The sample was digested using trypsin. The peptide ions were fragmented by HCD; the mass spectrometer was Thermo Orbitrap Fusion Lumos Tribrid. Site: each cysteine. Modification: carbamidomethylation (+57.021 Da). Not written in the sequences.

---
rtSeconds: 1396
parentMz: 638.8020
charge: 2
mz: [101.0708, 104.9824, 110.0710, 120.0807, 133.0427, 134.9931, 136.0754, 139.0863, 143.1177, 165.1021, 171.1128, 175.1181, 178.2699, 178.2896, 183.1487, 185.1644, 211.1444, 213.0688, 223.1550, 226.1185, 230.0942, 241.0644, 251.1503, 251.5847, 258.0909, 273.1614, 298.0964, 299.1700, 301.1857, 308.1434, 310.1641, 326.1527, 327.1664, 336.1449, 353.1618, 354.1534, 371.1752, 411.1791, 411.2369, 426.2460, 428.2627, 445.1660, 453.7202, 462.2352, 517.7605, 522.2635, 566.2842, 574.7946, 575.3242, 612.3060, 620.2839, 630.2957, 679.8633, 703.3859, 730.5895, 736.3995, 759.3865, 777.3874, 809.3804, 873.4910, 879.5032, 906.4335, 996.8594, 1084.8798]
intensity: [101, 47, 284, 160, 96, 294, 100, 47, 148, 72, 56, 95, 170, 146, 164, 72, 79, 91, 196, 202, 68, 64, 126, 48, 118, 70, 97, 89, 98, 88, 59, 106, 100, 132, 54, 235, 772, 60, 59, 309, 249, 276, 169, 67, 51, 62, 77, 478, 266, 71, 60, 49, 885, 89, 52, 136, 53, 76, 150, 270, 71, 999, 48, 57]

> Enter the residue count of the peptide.
Number of residues: 11.

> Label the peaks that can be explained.
y4+	522.2635
y7+ +GTE	809.3804
y8+ +P	906.4335
y8++	453.7202
b2+ +CP	258.0909
b3+ +L	371.1752
b3-H2O+	353.1618
a1+	133.0427
a2+	230.0942
precursor-NH3++	630.2957
imm F	120.0807

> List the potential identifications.
CPLPGTEAFRE [0.99]